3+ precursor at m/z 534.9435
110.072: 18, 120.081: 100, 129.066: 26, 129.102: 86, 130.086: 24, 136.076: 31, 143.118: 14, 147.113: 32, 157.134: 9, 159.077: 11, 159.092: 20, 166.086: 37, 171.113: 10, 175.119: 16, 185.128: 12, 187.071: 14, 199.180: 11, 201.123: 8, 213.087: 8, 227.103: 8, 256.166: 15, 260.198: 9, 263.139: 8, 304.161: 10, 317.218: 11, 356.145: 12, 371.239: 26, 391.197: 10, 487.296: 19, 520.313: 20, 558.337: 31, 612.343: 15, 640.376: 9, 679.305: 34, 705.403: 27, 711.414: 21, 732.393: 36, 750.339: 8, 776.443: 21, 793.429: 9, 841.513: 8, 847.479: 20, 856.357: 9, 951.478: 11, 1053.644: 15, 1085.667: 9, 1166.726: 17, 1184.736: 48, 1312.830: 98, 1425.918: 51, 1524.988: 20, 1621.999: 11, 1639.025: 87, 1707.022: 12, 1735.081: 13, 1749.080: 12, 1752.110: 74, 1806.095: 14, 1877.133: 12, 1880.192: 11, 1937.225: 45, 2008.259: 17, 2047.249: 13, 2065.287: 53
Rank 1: GETPEEIAAFAQALR, high
Calculated monoisotopic mass: 1601.8049 Da; Mass error: +2.3 ppm; Share of listed intensity explained: 17%; Backbone bonds with an ion: 7 of 14; Measured neutral mass: 1601.809 Da
Peaks accounted for:
110.072: 18 none, 120.081: 100 Imm-F, 129.066: 26 none, 129.102: 86 none, 130.086: 24 none, 136.076: 31 none, 143.118: 14 none, 147.113: 32 none, 157.134: 9 none, 159.077: 11 a2, 159.092: 20 none, 166.086: 37 none, 171.113: 10 none, 175.119: 16 y1, 185.128: 12 none, 187.071: 14 b2, 199.180: 11 none, 201.123: 8 none, 213.087: 8 none, 227.103: 8 none, 256.166: 15 none, 260.198: 9 none, 263.139: 8 none, 304.161: 10 none, 317.218: 11 none, 356.145: 12 none, 371.239: 26 none, 391.197: 10 none, 487.296: 19 y4, 520.313: 20 none, 558.337: 31 y5, 612.343: 15 none, 640.376: 9 none, 679.305: 34 none, 705.403: 27 y6, 711.414: 21 none, 732.393: 36 none, 750.339: 8 none, 776.443: 21 y7, 793.429: 9 none, 841.513: 8 none, 847.479: 20 y8, 856.357: 9 none, 951.478: 11 none, 1053.644: 15 none, 1085.667: 9 none, 1166.726: 17 none, 1184.736: 48 none, 1312.830: 98 none, 1425.918: 51 none, 1524.988: 20 none, 1621.999: 11 none, 1639.025: 87 none, 1707.022: 12 none, 1735.081: 13 none, 1749.080: 12 none, 1752.110: 74 none, 1806.095: 14 none, 1877.133: 12 none, 1880.192: 11 none, 1937.225: 45 none, 2008.259: 17 none, 2047.249: 13 none, 2065.287: 53 none

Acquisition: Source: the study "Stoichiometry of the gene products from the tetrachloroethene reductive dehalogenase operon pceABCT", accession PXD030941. Protease used: trypsin. Which instrument? Orbitrap Exploris 480.